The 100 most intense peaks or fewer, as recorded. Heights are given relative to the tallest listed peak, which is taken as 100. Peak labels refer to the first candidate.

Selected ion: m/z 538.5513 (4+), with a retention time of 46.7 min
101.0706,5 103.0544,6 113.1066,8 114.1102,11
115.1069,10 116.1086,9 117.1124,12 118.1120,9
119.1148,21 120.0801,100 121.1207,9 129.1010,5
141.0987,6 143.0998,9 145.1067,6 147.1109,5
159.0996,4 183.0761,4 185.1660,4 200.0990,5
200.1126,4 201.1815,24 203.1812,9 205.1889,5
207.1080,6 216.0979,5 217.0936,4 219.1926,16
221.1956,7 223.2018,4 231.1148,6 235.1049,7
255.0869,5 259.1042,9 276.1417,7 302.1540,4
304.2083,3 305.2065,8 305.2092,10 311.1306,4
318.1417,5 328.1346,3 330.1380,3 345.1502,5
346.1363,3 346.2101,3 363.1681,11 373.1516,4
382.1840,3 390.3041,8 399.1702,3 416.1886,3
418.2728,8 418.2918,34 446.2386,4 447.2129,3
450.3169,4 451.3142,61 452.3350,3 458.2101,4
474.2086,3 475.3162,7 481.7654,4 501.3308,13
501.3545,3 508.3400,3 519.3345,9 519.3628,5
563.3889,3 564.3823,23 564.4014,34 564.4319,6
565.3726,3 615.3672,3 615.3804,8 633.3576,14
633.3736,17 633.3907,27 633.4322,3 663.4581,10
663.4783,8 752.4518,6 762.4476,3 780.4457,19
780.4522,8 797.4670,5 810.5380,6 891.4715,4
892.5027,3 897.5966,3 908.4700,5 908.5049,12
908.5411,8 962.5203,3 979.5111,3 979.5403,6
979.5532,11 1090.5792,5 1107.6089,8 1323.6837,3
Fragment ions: 451.3142 y1 | 564.4014 y2 | 418.2918 b1 | 633.3907 b3 | 119.1148 tag reporter | 501.3308 b2-H2O | 908.5049 b5 | 117.1124 tag reporter | 114.1102 tag reporter | 363.1681 internal-TNF | 979.5532 b6 | 115.1069 tag reporter | 116.1086 tag reporter | 519.3345 b2 | 121.1207 tag reporter | 118.1120 tag reporter | 780.4522 b4 | 1107.6089 b7 | 390.3041 a1 | 113.1066 tag reporter | 663.4783 y3 | 615.3804 b3-H2O | 810.5380 y4 | 1090.5792 b7-NH3 | 101.0706 Imm-Q | 891.4715 b5-NH3 | 1323.6837 b9-H2O | 962.5203 b6-NH3 | 762.4476 b4-H2O
Putative IDs:
1. [+304.2054]-LTNFQAQFSFVIK[+304.2054]	secure
Precursor mass error: -27.3 ppm | Explained intensity: 41% | Bonds covered: 11 of 12 | Neutral mass: 2150.176 Da | Order not fixed by the main ion series: F8-S9

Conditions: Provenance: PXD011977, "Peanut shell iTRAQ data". Sample origin: Arachis hypogaea. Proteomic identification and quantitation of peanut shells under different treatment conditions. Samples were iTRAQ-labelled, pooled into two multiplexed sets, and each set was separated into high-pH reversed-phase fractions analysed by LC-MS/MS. Sample conditions: run type: fraction series; material: shell; extract: high-pH reversed-phase peptide fraction; itraq channels: mixed treatment conditions. The proteins were cleaved with trypsin. The data come from TripleTOF 5600.